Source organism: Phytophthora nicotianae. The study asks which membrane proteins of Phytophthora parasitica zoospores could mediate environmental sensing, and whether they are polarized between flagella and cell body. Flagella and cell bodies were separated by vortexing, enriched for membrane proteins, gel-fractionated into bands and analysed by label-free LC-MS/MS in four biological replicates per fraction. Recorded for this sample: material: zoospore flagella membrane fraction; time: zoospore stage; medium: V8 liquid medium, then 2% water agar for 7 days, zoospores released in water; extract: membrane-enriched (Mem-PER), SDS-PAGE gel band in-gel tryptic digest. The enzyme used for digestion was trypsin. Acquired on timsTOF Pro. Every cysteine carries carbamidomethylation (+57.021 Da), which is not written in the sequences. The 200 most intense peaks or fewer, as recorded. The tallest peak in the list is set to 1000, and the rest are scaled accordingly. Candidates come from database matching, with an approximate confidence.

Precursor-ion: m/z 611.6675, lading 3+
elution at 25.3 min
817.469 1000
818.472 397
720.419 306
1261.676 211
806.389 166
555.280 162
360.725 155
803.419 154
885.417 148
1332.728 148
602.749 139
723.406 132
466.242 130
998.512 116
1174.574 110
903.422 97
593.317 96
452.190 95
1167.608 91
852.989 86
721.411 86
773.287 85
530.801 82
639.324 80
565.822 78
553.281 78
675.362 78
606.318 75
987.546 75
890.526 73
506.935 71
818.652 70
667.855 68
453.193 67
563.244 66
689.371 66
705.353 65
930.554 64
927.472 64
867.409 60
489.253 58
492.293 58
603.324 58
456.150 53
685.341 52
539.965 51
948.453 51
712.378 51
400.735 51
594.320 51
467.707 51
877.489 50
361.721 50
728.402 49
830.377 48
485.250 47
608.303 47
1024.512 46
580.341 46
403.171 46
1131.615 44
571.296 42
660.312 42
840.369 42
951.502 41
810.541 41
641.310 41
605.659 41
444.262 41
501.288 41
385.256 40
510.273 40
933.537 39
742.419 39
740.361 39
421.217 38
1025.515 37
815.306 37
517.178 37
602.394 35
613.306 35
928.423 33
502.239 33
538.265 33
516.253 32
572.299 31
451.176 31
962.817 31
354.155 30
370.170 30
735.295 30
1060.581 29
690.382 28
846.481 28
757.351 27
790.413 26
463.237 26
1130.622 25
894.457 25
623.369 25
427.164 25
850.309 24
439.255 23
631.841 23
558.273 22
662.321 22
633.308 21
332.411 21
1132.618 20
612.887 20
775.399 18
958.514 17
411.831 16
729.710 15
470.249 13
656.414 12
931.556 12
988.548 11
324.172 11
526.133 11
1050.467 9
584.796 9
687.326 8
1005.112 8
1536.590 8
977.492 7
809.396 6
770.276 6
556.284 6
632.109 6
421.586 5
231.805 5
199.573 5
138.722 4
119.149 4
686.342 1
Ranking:
  QASTIAMAELPPTHPIR [0.99]
Mods: none
Precursor mass error: +10.5 ppm
Bonds covered: 9 of 16
Source protein: 14-3-3 protein (AM587_10008175, W2MRI8)
Residues: 150-166
Organism: Phytophthora nicotianae
Precursor neutral mass: 1831.981 Da
Residues whose order the peaks leave open: Q1-T4, A8-E9, T13-H14, P15-R17
Fragment ions:
mz,ion
385.256,y3+
623.369,y5+
720.419,y6+
817.469,y7+
930.554,y8+
1130.622,y10+
565.822,y10++
1261.676,y11+
1332.728,y12+
723.406,y13++
903.422,b9+
370.170,b4-H2O+
555.280,b6-NH3+
685.341,b7-H2O+
757.351,b8-NH3+
885.417,b9-H2O+
998.512,b10-H2O+
605.659,p-H2O+++
556.284,b6-NH3+ isotope
686.342,b7-H2O+ isotope
818.472,y7+ isotope
931.556,y8+ isotope